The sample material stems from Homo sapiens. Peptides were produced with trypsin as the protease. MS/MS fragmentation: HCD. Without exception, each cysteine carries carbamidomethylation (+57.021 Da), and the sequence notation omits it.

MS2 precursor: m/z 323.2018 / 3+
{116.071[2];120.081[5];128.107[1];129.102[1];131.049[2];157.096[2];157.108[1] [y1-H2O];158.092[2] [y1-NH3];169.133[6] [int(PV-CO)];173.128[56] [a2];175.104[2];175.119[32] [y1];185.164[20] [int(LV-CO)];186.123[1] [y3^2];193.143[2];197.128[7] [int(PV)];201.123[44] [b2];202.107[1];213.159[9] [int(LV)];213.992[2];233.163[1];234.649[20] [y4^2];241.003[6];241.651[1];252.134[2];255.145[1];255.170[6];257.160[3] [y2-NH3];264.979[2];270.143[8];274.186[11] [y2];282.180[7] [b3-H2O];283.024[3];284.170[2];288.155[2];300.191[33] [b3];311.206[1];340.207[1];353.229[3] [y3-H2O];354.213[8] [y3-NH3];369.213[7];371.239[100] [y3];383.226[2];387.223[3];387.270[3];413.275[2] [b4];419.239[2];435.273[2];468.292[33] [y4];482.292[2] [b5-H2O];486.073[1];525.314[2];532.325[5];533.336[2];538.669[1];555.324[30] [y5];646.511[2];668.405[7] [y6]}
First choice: SLVISPPVR, almost certain
Modifications: none; Precursor error: -2.7 ppm; Matched intensity: 83%; Bond coverage: 7 of 8; Source protein: Bridging integrator 2 (BIN2, Q9UBW5); Organism: Homo sapiens